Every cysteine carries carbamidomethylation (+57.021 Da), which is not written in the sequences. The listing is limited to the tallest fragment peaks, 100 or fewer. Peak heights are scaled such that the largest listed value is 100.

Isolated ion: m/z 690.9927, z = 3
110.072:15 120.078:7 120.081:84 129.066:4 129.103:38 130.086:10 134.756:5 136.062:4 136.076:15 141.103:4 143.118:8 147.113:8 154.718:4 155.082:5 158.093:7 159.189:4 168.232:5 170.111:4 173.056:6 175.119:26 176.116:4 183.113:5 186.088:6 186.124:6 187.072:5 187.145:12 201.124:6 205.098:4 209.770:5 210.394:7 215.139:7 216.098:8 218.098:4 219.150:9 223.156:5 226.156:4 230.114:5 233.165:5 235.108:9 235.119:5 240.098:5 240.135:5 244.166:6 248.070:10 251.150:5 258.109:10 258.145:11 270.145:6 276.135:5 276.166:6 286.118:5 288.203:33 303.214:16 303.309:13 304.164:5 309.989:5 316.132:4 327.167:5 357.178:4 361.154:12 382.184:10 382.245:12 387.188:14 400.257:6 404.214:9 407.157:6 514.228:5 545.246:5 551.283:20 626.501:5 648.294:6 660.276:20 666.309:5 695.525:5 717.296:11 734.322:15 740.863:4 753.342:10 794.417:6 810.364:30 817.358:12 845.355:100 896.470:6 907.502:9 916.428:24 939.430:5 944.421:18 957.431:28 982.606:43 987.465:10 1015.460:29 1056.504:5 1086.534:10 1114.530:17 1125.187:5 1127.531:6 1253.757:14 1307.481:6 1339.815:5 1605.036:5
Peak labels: y1 +K (147.113) | y3 +QE (404.214) | y4 +F (551.283) | y5 +D (666.309) | y6 +S (753.342) | y7 +G (810.364) | y8 +F (957.431) | y9 +V (1056.504) | y10 +A (1127.531) | b3 +[Gln->pyro-Glu]-QNR (382.184) | b4 +Y (545.246) | b5 +D (660.276) | b6 +G (717.296) | b7 +Q (845.355) | b8 +V (944.421) | b9 +A (1015.460) | b10 +V (1114.530) | y1-18 (129.103) | y1-17 (130.086) | y2-18 (258.145) | y3-17 (387.188) | y5-18 (648.294) | y8-18 (939.430) | a7 (817.358) | a8 (916.428) | a9 (987.465) | a10 (1086.534) | internal GQ-28 (158.093) | internal DG (173.056) | internal GQ (186.088) | internal FG (205.098) | internal QE-28 (230.114) | internal QE-18 (240.098) | internal QE (258.109) | internal FQ (276.135) | internal VFG (304.164) | internal FGSD (407.157) | Imm-F (120.081) | Imm-Y (136.076)
Ranking:
- [Gln->pyro-Glu]-QNRYDGQVAVFGSDFQEK: 0.99
Precursor error: +5.8 ppm
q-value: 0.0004
Protein: Ubiquitin-like modifier-activating enzyme 1 (Uba1, Q02053)
Protein positions: 448-465
Species: Mus musculus
Neutral mass: 2069.956 Da
Residues whose order the peaks leave open: Q1-R3, Q16-E17

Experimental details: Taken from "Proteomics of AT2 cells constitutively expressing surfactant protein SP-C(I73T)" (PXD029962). Sample species: Mus musculus. Protease: trypsin. Spectra were acquired by HCD fragmentation; the instrument was Q Exactive HF.